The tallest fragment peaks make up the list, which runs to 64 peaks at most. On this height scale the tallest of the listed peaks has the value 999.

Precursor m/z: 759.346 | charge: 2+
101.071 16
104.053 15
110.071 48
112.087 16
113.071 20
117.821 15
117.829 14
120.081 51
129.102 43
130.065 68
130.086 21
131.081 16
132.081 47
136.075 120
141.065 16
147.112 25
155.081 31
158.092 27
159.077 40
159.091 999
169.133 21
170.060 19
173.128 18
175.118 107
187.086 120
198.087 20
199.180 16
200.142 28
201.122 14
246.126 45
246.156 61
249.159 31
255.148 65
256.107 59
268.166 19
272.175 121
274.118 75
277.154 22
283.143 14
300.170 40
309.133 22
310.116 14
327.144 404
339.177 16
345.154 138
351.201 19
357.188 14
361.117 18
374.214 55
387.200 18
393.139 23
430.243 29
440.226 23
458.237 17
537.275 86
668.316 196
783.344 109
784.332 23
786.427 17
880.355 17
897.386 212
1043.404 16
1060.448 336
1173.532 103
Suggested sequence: ASWLYNDMYQAR (0.99)
Formula: C68H96N18O20S; Calculated mass: 1516.6769 Da; Explained intensity: 80%; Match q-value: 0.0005; Order taken from the database: A1-S2
Peak assignments: 101.071 [immonium Q], 104.053 [immonium M], 112.087 [immonium R-17], 131.081 [a2], 136.075 [immonium Y], 141.065 [b2-18], 158.092 [y1-17], 159.077 [b2], 159.091 [immonium W], 175.118 [y1], 246.156 [y2], 249.159 [int(LY-28)], 256.107 [int(SW-18)], 272.175 [int(WL-28)], 274.118 [int(SW)], 277.154 [int(LY)], 300.170 [int(WL)], 327.144 [b3-18], 345.154 [b3], 357.188 [y3-17], 361.117 [int(NDM)], 374.214 [y3], 387.200 [int(SWL)], 393.139 [int(YND)], 430.243 [a4], 440.226 [b4-18], 458.237 [b4], 537.275 [y4], 668.316 [y5], 783.344 [y6], 880.355 [y7-17], 897.386 [y7], 1060.448 [y8], 1173.532 [y9]

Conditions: The protease used was trypsin. Spectra were acquired by HCD fragmentation; the instrument was Q Exactive.